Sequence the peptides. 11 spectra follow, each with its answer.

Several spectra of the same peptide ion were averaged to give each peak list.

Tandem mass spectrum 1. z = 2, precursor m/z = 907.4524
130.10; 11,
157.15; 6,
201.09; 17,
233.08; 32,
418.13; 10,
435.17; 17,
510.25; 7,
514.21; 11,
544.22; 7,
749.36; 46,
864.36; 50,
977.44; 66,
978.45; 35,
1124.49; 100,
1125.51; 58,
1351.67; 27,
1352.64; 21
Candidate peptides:
* LEGYNLFLDMMAQIR (90%)
Fragment ions: 157.15 -> y1-H2O, 435.17 -> a4, 749.36 -> y6, 864.36 -> y7, 977.44 -> y8, 978.45 -> y8 iso1, 1124.49 -> y9, 1125.51 -> y9 iso1, 1351.67 -> y11, 1352.64 -> y11 iso1

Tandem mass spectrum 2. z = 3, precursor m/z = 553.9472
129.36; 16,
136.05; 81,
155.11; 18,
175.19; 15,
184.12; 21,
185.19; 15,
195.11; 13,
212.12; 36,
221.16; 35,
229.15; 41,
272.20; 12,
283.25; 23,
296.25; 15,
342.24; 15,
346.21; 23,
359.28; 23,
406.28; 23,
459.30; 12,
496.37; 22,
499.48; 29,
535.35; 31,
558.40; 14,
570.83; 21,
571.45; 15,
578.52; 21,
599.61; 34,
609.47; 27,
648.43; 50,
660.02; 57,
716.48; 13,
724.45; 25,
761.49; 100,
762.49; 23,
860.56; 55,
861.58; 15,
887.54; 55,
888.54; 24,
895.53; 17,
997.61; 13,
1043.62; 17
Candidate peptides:
* NNIYGTHVLLEAC[Carbamidomethyl]R (99%)
Fragment ions: 136.05 -> imm(Y), 175.19 -> y1, 212.12 -> b2-NH3, 229.15 -> b2, 342.24 -> b3, 406.28 -> y3, 499.48 -> y8²⁺, 535.35 -> y4, 578.52 -> y10²⁺, 648.43 -> y5, 660.02 -> y11²⁺, 716.48 -> y12²⁺, 761.49 -> y6, 762.49 -> y6 iso1, 860.56 -> y7, 861.58 -> y7 iso1, 997.61 -> y8

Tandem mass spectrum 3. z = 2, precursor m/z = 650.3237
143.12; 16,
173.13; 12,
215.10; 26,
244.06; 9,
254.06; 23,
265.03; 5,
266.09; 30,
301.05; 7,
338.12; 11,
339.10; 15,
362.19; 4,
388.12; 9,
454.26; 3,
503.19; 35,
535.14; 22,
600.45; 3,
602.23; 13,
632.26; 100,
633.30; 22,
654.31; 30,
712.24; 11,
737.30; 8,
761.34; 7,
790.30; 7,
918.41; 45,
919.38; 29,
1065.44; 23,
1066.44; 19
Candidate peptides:
* M[Oxidation]SFYTGISIHK (90%)
Fragment ions: 266.09 -> y2-H2O, 654.31 -> y6, 737.30 -> y7-H2O, 918.41 -> y8, 919.38 -> y8 iso1, 1065.44 -> y9, 1066.44 -> y9 iso1

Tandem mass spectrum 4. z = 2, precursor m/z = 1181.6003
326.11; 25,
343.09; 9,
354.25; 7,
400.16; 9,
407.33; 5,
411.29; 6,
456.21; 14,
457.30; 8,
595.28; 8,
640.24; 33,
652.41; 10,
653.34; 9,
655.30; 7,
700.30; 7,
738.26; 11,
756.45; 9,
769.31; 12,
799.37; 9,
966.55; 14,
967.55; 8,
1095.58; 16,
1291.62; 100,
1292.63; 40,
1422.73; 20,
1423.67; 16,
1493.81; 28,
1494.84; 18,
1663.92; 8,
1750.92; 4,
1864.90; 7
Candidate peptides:
* LVDGLGGSGLAMPVEVVQFC[Carbamidomethyl]WK (90%)
Fragment ions: 595.28 -> b7-NH3, 640.24 -> y4, 756.45 -> b9, 966.55 -> y7, 967.55 -> y7 iso1, 1095.58 -> y8, 1291.62 -> y10, 1292.63 -> y10 iso1, 1422.73 -> y11, 1423.67 -> y11 iso1, 1493.81 -> y12, 1494.84 -> y12 iso1, 1663.92 -> y14, 1750.92 -> y15, 1864.90 -> y17

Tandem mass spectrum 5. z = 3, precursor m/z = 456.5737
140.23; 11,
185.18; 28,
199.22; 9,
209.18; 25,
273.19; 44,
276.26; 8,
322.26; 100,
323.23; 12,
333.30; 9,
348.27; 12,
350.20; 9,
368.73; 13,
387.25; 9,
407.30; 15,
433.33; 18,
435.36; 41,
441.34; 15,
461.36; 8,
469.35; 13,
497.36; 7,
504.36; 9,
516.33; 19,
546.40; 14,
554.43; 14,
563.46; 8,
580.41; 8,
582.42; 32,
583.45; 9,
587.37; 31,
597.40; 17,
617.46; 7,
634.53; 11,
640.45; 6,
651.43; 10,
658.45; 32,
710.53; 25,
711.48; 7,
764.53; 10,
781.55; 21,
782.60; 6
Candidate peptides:
* LAHLFQAAEDPR (99%)
Fragment ions: 185.18 -> b2, 322.26 -> b3, 387.25 -> y3, 435.36 -> b4, 516.33 -> y4, 554.43 -> a5, 582.42 -> b5, 583.45 -> b5 iso1, 587.37 -> y5, 597.40 -> b11²⁺, 640.45 -> y6-H2O, 658.45 -> y6, 710.53 -> b6, 711.48 -> b6 iso1, 764.53 -> b7-NH3, 781.55 -> b7, 782.60 -> b7 iso1

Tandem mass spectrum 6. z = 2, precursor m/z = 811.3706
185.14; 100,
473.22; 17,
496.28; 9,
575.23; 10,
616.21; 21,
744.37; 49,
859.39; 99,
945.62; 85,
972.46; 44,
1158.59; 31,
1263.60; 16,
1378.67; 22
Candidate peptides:
* NEDGSFIDGITNDPK (90%)
Source protein: Tau-cadinol synthase (TPS7, Q5GJ59)
Organism: Zea mays
Fragment ions: 473.22 -> y4, 744.37 -> y7, 859.39 -> y8, 972.46 -> y9, 1263.60 -> y12, 1378.67 -> y13

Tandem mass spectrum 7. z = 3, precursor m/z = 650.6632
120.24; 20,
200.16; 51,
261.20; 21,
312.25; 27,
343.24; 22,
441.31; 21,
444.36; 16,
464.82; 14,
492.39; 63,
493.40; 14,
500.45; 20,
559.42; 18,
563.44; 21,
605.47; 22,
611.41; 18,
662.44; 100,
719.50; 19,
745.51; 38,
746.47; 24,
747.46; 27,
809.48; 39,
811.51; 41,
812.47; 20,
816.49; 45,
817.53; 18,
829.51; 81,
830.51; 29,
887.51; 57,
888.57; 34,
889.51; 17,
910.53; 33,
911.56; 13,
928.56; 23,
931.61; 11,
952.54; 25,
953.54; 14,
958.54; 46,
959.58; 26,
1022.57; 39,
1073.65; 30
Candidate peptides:
* LTGVTGGDQVAAAM[Oxidation]GIYGPR (90%)
Fragment ions: 312.25 -> y3-NH3, 444.36 -> a5, 464.82 -> b10²⁺, 492.39 -> y4, 493.40 -> y4 iso1, 500.45 -> b11²⁺, 605.47 -> y5, 662.44 -> y6, 809.48 -> y7, 811.51 -> b17²⁺ or b9-H2O, 829.51 -> b9, 830.51 -> b9 iso1, 928.56 -> b10, 1022.57 -> y10

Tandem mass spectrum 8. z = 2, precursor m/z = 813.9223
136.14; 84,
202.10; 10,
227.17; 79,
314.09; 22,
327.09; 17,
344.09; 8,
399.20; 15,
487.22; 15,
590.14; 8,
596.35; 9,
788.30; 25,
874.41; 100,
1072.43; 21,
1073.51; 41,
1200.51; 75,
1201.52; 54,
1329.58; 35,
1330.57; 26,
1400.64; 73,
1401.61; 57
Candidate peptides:
* LIAEYYSADDLVVR (90%)
Fragment ions: 136.14 -> imm(Y), 227.17 -> b2, 399.20 -> a4, 590.14 -> b5, 874.41 -> y8, 1200.51 -> y10, 1201.52 -> y10 iso1, 1329.58 -> y11, 1330.57 -> y11 iso1, 1400.64 -> y12, 1401.61 -> y12 iso1

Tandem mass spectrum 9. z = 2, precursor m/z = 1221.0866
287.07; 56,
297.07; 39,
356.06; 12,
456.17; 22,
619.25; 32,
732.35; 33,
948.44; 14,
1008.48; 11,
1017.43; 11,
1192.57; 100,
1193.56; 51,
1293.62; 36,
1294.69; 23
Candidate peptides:
* QWWFGGGTDLTPSYIIEEDVK (90%)
Fragment ions: 287.07 -> a2, 297.07 -> b2-H2O, 619.25 -> y5, 732.35 -> y6, 1008.48 -> y8, 1017.43 -> b9-H2O, 1192.57 -> y10, 1193.56 -> y10 iso1, 1293.62 -> y11, 1294.69 -> y11 iso1

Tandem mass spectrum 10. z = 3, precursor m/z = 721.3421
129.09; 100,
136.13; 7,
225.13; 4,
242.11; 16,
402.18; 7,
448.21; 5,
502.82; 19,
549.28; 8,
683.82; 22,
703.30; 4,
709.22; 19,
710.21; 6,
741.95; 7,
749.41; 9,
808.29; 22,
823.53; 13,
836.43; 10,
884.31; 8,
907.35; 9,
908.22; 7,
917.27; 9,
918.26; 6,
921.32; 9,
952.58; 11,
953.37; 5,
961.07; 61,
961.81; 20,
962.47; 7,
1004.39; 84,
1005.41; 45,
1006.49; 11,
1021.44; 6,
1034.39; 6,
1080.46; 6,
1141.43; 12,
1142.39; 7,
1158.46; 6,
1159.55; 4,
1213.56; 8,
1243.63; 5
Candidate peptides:
* LKC[Carbamidomethyl]DYNGVAHPVVC[Carbamidomethyl]TESGR (99%)
Fragment ions: 136.13 -> imm(Y), 225.13 -> b2-NH3, 242.11 -> b2, 402.18 -> b3, 448.21 -> y4, 502.82 -> y9²⁺, 549.28 -> y5, 683.82 -> y18³⁺, 709.22 -> y6, 710.21 -> y6 iso1, 741.95 -> y14²⁺, 808.29 -> y7, 823.53 -> y15²⁺, 907.35 -> y8, 961.07 -> y17²⁺, 1004.39 -> y9, 1005.41 -> y9 iso1, 1021.44 -> b9, 1141.43 -> y10, 1142.39 -> y10 iso1, 1158.46 -> b10, 1159.55 -> b10 iso1

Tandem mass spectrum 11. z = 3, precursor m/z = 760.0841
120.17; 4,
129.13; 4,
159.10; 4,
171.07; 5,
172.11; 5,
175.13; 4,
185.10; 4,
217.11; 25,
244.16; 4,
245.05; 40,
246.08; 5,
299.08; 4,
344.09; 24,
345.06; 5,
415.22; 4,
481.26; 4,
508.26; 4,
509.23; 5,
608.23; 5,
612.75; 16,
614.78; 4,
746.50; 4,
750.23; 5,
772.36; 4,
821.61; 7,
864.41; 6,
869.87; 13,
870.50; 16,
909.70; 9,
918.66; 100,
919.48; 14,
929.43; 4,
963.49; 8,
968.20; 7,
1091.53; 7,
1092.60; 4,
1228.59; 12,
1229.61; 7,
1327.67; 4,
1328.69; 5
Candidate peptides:
* MLVVPPGSGIVHQVNLEYLGR (99%)
Fragment ions: 175.13 -> y1, 217.11 -> a2, 245.05 -> b2, 344.09 -> b3, 415.22 -> a4, 508.26 -> y4, 612.75 -> y17³⁺, 614.78 -> y10²⁺, 750.23 -> y6, 864.41 -> y7, 869.87 -> y16²⁺, 909.70 -> y17-H2O²⁺, 918.66 -> y17²⁺, 963.49 -> y8, 968.20 -> y18²⁺, 1091.53 -> y9, 1092.60 -> y9 iso1, 1228.59 -> y10, 1229.61 -> y10 iso1, 1327.67 -> y11

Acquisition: The specimen is from Zea mays. Fragmentation by HCD. Low-resolution MS/MS; allow 0.5 m/z on fragment masses.